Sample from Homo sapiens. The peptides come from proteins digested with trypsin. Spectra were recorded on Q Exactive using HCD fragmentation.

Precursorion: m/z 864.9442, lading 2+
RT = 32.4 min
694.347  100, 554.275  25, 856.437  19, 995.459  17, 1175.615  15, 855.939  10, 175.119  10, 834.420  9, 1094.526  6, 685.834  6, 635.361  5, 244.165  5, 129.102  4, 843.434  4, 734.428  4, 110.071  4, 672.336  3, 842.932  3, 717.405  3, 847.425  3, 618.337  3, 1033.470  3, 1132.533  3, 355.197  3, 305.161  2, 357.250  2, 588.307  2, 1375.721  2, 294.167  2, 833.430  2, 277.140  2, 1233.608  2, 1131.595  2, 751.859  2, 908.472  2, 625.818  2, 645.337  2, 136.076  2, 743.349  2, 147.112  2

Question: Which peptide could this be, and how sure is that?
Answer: LLDHRVPQTDMTFR (firm)

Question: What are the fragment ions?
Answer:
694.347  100 y11^2, 554.275  25 y4, 856.437  19 parent-17^2, 995.459  17 y8, 1175.615  15 b10, 855.939  10 parent-18^2, 175.119  10 y1, 834.420  9 unassigned, 1094.526  6 y9, 685.834  6 y11-17^2, 635.361  5 b5, 244.165  5 unassigned, 129.102  4 unassigned, 843.434  4 unassigned, 734.428  4 b6, 110.071  4 imm H, 672.336  3 unassigned, 842.932  3 unassigned, 717.405  3 b6-17, 847.425  3 unassigned, 618.337  3 b5-17, 1033.470  3 unassigned, 1132.533  3 unassigned, 355.197  3 unassigned, 305.161  2 y2-17, 357.250  2 unassigned, 588.307  2 b10^2, 1375.721  2 unassigned, 294.167  2 HR internal, 833.430  2 unassigned, 277.140  2 unassigned, 1233.608  2 y10-17, 1131.595  2 unassigned, 751.859  2 y12^2, 908.472  2 unassigned, 625.818  2 y10^2, 645.337  2 unassigned, 136.076  2 unassigned, 743.349  2 y12-17^2, 147.112  2 unassigned